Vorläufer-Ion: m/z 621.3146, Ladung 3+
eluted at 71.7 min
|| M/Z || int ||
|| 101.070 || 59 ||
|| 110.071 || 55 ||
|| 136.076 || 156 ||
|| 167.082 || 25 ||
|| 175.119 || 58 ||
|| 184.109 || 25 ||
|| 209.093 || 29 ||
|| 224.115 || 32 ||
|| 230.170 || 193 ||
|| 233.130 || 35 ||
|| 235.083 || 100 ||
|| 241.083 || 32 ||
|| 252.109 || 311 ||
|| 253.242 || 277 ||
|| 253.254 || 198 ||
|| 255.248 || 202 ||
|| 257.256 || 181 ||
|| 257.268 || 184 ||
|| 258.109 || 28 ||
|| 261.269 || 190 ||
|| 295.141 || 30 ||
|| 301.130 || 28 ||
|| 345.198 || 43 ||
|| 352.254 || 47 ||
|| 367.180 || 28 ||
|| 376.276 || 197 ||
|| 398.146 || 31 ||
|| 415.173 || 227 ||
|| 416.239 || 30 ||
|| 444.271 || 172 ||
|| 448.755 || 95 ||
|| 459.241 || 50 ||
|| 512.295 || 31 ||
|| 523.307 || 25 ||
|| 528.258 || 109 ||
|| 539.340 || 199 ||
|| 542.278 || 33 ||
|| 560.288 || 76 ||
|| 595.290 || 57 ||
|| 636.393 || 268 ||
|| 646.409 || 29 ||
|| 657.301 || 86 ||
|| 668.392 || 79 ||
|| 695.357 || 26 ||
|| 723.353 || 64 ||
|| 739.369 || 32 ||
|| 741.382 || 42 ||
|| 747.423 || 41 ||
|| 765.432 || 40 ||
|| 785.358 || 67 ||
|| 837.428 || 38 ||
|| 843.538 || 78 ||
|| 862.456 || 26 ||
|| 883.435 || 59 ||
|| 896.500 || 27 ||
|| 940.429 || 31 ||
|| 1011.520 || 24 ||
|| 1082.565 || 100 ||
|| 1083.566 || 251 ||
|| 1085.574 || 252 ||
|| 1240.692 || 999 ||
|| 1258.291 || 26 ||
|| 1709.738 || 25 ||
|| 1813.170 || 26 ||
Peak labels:
ion	m/z
imm. Q	101.070
imm. H	110.071
imm. Y	136.076
a2+	224.115
tag ion	230.170
b2-NH3+	235.083
b2+	252.109
y1+	376.276
b3-NH3+	398.146
b3+	415.173
b4+	528.258
y2+	539.340
y3+	636.393
b5+	657.301
y4-H2O+	747.423
y4+	765.432
b6+	785.358
Hits:
1. NHYIEQPSQEPYK(+229.16)	99%
Mods: a TMT 6/10/11-plex tag on K13; Molecular formula: C81[13C]4H125N20[15N]O26; Calculated monoisotopic mass: 1860.9209 Da; Precursor mass error: +0.6 ppm; Intensity explained: 33%; Measured neutral mass: 1860.922 Da; Order not shown by the fragments: N1-H2, P7-Q9

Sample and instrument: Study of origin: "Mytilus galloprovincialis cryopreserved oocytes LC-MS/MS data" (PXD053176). Sample organism: Mytilus galloprovincialis. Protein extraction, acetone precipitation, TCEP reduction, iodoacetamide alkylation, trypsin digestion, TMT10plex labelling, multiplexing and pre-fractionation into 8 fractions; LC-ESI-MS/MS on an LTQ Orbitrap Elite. Experimental condition: material: oocytes; multiplexed conditions: seawater control, DMSO 1.5 M, ethylene glycol 1.5 M, each cryoprotectant with flash freezing or monitored slow freezing; fraction: 2. Protease for the digest: trypsin. Run on LTQ Orbitrap Elite.